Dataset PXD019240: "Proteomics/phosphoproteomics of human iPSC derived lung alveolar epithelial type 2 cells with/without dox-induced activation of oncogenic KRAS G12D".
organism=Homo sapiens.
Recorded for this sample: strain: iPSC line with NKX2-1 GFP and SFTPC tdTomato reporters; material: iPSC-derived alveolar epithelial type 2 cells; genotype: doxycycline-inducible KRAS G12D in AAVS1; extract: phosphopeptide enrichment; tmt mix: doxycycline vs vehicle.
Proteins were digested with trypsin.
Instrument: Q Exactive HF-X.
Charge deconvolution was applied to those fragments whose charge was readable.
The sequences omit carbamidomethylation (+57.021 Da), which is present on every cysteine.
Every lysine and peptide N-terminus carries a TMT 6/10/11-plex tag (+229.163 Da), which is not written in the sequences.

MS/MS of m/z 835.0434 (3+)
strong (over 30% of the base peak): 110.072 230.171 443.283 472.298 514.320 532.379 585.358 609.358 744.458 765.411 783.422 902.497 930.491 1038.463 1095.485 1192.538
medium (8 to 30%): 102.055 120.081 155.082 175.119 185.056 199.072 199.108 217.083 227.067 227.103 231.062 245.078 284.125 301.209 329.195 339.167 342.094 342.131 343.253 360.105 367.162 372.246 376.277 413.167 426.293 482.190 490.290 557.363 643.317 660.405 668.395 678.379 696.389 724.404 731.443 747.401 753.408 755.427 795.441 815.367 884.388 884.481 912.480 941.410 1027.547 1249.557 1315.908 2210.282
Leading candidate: LEHSSFPEGPGPGS[+79.9663]GDEANGPR [near certain, 99%]
PTMs: phosphorylation on S14 | Elemental formula: C100[13C]4H157N29[15N]O40P | Calculated monoisotopic mass: 2502.1016 Da | Explained intensity: 50% | Backbone bonds with an ion: 11 of 21 | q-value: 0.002 | Organism: Homo sapiens | Neutral mass: 2502.108 Da
Explained peaks: 175.119 is y1 +R, 329.195 is y3 +GP, 643.317 is y6 +EAN, 815.367 is y8 +GD, 343.253 is b1 +L, 472.298 is b2 +E, 609.358 is b3 +H, 696.389 is b4 +S, 783.422 is b5 +S, 930.491 is b6 +F, 1027.547 is b7 +P, 884.388 is y9-H3PO4, 941.410 is y10-H3PO4, 1038.463 is y11-H3PO4, 1095.485 is y12-H3PO4, 1192.538 is y13-H3PO4, 1249.557 is y14-H3PO4, 678.379 is b4-H2O, 765.411 is b5-H2O, 912.480 is b6-H2O, 668.395 is a4, 755.427 is a5, 902.497 is a6, 284.125 is internal PEG, 102.055 is immonium E, 110.072 is immonium H, 120.081 is immonium F, 230.171 is cleaved tag